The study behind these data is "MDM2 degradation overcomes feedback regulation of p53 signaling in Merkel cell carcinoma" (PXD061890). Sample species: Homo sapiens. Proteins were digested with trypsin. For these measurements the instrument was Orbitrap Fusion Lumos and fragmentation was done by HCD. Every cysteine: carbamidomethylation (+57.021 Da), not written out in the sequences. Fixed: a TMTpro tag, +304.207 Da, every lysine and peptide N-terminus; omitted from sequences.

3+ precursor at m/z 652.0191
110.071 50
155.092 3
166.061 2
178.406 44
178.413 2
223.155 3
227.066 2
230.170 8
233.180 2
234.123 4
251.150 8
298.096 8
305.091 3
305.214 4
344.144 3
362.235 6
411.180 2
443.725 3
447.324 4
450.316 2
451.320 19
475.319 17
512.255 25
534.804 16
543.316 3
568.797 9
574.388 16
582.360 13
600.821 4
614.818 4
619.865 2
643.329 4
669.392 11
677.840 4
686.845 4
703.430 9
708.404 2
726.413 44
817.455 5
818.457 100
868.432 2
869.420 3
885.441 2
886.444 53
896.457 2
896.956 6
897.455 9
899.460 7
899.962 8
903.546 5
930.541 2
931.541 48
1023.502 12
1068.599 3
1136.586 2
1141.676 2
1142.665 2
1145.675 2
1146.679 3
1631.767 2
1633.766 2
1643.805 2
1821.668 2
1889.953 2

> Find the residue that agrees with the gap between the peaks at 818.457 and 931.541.
The gap equals 113.084 and corresponds to leucine or isoleucine (L/I), which has a residue mass of 113.084.

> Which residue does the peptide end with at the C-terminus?
Lysine, i.e. K.

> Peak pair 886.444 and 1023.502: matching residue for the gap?
The gap amounts to 137.058; the matching residue is histidine (H) at residue mass 137.059.

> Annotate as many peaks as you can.
y1 at 451.320, y2 at 582.360, y3 at 669.392, y4 at 726.413, y5 at 886.444, y5^2 at 443.725, y6 at 1023.502, y6^2 at 512.255, y7 at 1136.586, y7^2 at 568.797, b1 at 362.235, b2 at 475.319, b3 at 574.388, b4 at 703.430, b5 at 818.457, b6 at 931.541, b7 at 1068.599, b7^2 at 534.804, b8^2 at 614.818, b9^2 at 643.329, b10^2 at 686.845, y4-18 at 708.404, y5-18 at 868.432, y5-17 at 869.420, b10-18^2 at 677.840, a2 at 447.324, a6 at 903.546, internal IH-28 at 223.155, internal IH at 251.150, internal HC at 298.096, internal CGS at 305.091, internal VED at 344.144, internal IHC at 411.180, immonium H at 110.071, cleaved tag at 305.214

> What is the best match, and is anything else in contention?
- GIVEDIHCGSMK	0.99

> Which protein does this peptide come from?
SWI/SNF-related matrix-associated actin-dependent regulator of chromatin subfamily A member 2 (SMARCA2, P51531), residues 84 to 95.

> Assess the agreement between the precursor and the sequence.
Expected m/z 652.0176; deviation +2.3 ppm.

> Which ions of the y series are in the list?
y1, y2, y3, y4, y5, y6 and y7.